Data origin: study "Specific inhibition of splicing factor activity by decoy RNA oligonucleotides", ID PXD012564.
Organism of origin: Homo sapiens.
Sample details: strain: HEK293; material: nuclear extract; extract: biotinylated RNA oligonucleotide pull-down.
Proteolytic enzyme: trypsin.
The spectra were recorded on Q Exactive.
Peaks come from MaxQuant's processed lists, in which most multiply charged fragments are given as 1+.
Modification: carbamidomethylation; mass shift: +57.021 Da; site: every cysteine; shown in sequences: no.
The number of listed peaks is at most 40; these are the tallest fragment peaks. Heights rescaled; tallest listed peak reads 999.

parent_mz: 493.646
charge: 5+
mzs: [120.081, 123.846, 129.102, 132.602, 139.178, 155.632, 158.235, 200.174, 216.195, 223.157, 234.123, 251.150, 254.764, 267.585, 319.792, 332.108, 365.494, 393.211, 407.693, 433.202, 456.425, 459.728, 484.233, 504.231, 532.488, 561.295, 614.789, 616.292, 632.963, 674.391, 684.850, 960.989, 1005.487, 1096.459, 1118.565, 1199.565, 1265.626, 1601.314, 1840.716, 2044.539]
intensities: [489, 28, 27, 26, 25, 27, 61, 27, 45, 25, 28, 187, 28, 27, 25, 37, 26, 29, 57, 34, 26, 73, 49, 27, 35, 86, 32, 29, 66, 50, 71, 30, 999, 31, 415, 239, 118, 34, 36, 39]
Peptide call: KGHIENPGDGLFAPLPTYSYCK, probability 60%
Observed mass: 2463.194 Da
Identified fragments:
1199.565 y10
1005.487 b10
1118.565 b11
1265.626 b12
129.102 y1-H2O
223.157 HI-CO internal
251.150 HI internal
120.081 immonium F